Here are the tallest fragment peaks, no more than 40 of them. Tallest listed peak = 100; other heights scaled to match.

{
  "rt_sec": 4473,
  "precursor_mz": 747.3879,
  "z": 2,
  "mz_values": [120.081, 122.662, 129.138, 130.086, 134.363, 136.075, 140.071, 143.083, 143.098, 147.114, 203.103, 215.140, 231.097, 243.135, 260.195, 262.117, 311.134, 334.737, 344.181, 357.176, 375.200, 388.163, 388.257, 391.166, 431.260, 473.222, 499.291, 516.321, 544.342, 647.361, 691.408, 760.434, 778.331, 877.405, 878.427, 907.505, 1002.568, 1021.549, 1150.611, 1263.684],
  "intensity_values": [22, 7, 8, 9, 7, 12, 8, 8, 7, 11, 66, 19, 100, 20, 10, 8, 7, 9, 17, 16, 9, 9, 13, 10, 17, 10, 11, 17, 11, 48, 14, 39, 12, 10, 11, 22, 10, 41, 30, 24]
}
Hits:
* TELENFIMQQIK [0.99]
PTMs: none
Chemical formula: C66H108N16O21S
Error: +1.1 ppm
Bonds covered: 10 of 11
Species: Homo sapiens
Precursor neutral mass: 1492.761 Da
Order not shown by the fragments: T1-E2
Interpreted peaks: 147.114 (y1), 260.195 (y2), 388.257 (y3), 516.321 (y4), 647.361 (y5), 760.434 (y6), 907.505 (y7), 1021.549 (y8), 1150.611 (y9), 1263.684 (y10), 231.097 (b2), 344.181 (b3), 473.222 (b4), 130.086 (y1-NH3), 499.291 (y4-NH3), 203.103 (a2), 215.140 (internal-EL-CO), 243.135 (internal-EL), 262.117 (internal-NF), 357.176 (internal-LEN), 375.200 (internal-NFI), 388.163 (internal-MQQ), 120.081 (imm F)

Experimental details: The analysed material came from Homo sapiens. Sample conditions: material: laser-microdissected kidney biopsy tissue (FFPE); clinical group: idiopathic nephrotic syndrome. Digested with trypsin. The fragmentation method was HCD, and the measurements were made on Orbitrap Exploris 480.